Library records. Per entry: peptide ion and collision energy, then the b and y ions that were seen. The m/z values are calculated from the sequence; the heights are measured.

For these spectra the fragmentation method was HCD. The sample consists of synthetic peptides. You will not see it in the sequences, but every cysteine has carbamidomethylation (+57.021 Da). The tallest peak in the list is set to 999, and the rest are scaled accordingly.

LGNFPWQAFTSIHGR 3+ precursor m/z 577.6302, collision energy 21
171.113,70 b2
232.140,20 y2
285.156,180 b3
335.685,20 y6++
369.199,30 y3
409.219,10 y7++
432.224,140 b4
444.738,20 y8++
482.283,10 y4
508.767,20 y9++
569.315,50 y5
601.807,60 y10++
650.333,999 y11++
670.363,50 y6
723.867,210 y12++
780.889,140 y13++
809.400,220 y14++
817.432,30 y7
888.469,40 y8
914.452,20 b8
1016.527,20 y9

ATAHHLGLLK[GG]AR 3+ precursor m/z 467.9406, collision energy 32
173.092,190 b2
175.119,490 y1
246.156,300 y2
259.627,40 b5++
301.193,120 y4++
316.169,60 b6++
344.680,200 b7++
357.735,40 y5++
381.188,90 b4
386.245,150 y6++
401.222,130 b8++
488.294,839 y3
511.317,539 y8++
518.247,300 b5
579.846,290 y9++
601.378,899 y4
615.365,300 y10++
631.331,50 b6
665.889,260 y11++
688.353,280 b7
714.462,290 y5
771.484,999 y6
801.437,160 b8
884.568,589 y7
1021.627,350 y8

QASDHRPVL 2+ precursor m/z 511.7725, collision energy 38
132.102,60 y1
200.103,70 b2
231.170,30 y2
311.195,170 y5++
328.223,90 y3
368.709,60 y6++
412.225,90 y7++
446.225,150 b8++
447.743,70 y8++
484.324,260 y4
539.221,20 b5
621.383,999 y5
736.410,140 y6
823.442,380 y7
894.479,130 y8

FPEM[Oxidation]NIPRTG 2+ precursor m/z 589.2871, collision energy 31
245.128,90 b2
333.188,30 y3
374.171,40 b3
402.705,10 y7++
430.241,500 y4
467.227,30 y8++
501.247,30 b8++
515.753,999 y9++
521.206,20 b4
543.325,50 y5
635.249,20 b5
657.368,130 y6
748.333,60 b6
804.403,120 y7
933.446,170 y8
1030.499,50 y9

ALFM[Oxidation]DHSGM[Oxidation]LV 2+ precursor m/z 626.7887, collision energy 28
118.086,120 y1
185.128,370 b2
231.170,370 y2
332.197,100 b3
378.206,20 y3
438.189,60 b8++
479.232,30 b4
511.707,799 b9++
522.259,100 y5
534.728,200 y9++
568.249,70 b10++
591.270,40 y10++
659.318,70 y6
731.318,70 b6
774.345,140 y7
818.350,30 b7
875.372,160 b8
921.380,270 y8
1022.407,999 b9
1068.449,559 y9
1135.491,220 b10

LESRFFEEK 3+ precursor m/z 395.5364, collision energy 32
147.113,999 y1
243.134,138 b2
276.155,539 y2
405.198,69 y3
428.222,11 y6++
471.738,735 y7++
486.267,23 b4
536.259,804 y8++
552.266,92 y4
633.336,11 b5
699.335,103 y5
855.436,23 y6

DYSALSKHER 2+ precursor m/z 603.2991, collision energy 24
175.119,300 y1
279.098,320 b2
304.162,100 y2
366.130,230 b3
420.738,230 y7++
437.167,230 b4
441.220,490 y3
464.254,869 y8++
545.786,939 y9++
550.251,480 b5
569.315,260 y4
637.283,80 b6
656.347,999 y5
769.432,609 y6
840.469,360 y7
927.501,719 y8
1031.479,230 b9

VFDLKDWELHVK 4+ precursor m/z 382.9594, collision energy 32
147.113,500 y1
159.090,300 immonium W
192.124,110 y3++
246.181,589 y2
247.144,90 b2
248.666,100 y4++
362.171,180 b3
383.240,999 y3
389.889,20 y9+++
406.227,30 y6++
428.231,20 y10+++
463.740,50 y7++
496.324,529 y4
527.788,460 y8++
584.330,110 y9++
625.367,390 y5
641.843,150 y10++
811.446,360 y6
926.473,659 y7
1054.568,140 y8

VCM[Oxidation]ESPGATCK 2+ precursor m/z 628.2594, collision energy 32
147.113,60 y1
260.106,500 b2
307.143,200 y2
407.142,70 b3
408.191,270 y3
479.228,60 y4
536.184,60 b4
578.725,649 y10++
633.302,999 y6
720.334,559 y7
849.377,480 y8
996.412,669 y9